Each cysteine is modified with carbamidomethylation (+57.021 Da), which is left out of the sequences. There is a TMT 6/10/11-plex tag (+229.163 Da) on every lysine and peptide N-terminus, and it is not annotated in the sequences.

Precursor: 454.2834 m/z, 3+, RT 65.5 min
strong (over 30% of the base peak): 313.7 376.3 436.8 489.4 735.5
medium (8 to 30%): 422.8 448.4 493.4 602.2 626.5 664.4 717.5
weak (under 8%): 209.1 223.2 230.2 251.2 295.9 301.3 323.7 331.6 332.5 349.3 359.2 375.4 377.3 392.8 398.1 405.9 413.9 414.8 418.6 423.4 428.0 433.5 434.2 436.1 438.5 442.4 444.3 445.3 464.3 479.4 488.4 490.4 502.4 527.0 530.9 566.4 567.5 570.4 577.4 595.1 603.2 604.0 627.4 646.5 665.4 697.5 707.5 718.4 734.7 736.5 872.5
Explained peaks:
- 376.3: y1
- 489.4: y2
- 626.5: y3
- 313.7: y3^2+
- 697.5: y4
- 349.3: y4^2+
- 392.8: y5^2+
- 464.3: b2
- 577.4: b3
- 664.4: b4
- 735.5: b5
- 872.5: b6
- 436.8: b6^2+
- 493.4: b7^2+
- 323.7: b4-18^2+
- 717.5: b5-18
- 448.4: prec-18^3+
- 377.3: y1 iso1
- 490.4: y2 iso1
- 627.4: y3 iso1
- 665.4: b4 iso1
- 718.4: b5-18 iso1
- 736.5: b5 iso1
Likeliest peptide: AYLSAHLK 99%
Molecular formula: C58[13C]8H107N13[15N]2O15 | Monoisotopic mass: 1359.8280 Da | Error: +0.3 ppm | Explained intensity: 79% | Bond coverage: 6 of 7 | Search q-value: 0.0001 | Species: Homo sapiens | Neutral mass: 1359.828 Da | Order not fixed by the main ion series: A1-Y2

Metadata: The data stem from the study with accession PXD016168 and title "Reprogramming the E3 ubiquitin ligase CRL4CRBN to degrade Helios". Taxonomy: Homo sapiens. Experimental condition: run type: fraction series; strain: Jurkat; material: cells; health: T-cell acute lymphoblastic leukemia cell line; time: 4 hours; tmt channels: vehicle (DMSO) x3, ALV1 1 µM, ALV2 1 µM; fraction: 19. Digested with trypsin. Peptides were fragmented with CID and the spectra were recorded on Orbitrap Fusion Lumos. Fragments were measured at unit resolution, so match them within 0.5 m/z.